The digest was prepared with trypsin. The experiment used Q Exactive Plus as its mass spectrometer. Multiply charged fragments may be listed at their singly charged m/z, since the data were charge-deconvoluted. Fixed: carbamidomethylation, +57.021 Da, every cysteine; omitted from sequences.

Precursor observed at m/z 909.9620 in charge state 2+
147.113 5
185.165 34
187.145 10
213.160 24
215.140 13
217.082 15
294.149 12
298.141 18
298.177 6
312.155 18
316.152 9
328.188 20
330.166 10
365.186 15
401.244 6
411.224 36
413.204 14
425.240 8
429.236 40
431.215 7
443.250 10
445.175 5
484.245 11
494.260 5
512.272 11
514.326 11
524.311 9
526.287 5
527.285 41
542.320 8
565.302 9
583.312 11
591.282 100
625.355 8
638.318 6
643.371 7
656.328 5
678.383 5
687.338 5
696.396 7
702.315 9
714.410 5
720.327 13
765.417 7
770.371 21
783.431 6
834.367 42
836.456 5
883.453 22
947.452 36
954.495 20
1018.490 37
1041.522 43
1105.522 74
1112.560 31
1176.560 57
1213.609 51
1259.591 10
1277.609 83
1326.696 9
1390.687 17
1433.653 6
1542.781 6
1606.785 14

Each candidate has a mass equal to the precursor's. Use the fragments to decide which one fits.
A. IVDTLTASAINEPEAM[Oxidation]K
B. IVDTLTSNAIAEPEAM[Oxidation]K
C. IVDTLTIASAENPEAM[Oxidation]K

Answer: A
Ion types: b and y; matched: 18 for A, 14 for B and 14 for C.

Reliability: 0.99
Peaks accounted for:
mz,ion
147.113,y1
185.165,a2
187.145,TL-CO internal
213.160,b2
215.140,TL internal
217.082,DT internal
294.149,y2
298.141,PEA internal
312.155,DTL-H2O internal
316.152,VDT internal
328.188,b3
330.166,DTL internal
365.186,y3
401.244,a4
411.224,b4-H2O
429.236,b4
431.215,DTLT internal
445.175,PEAM[Oxidation] internal
514.326,a5
524.311,b5-H2O
527.285,y5-CH4SO
542.320,b5
591.282,y5
625.355,b6-H2O
643.371,b6
656.328,y6-CH4SO
687.338,y13-NH3 2+
696.396,b7-H2O
702.315,y6-H2O
714.410,b7
720.327,y6
770.371,y7-CH4SO
783.431,b8-H2O
834.367,y7
883.453,y8-CH4SO
947.452,y8
954.495,y9-CH4SO
1018.490,y9
1041.522,y10-CH4SO
1105.522,y10
1112.560,y11-CH4SO
1176.560,y11
1213.609,y12-CH4SO
1259.591,y12-H2O
1277.609,y12
1326.696,y13-CH4SO
1390.687,y13
1542.781,y15-CH4SO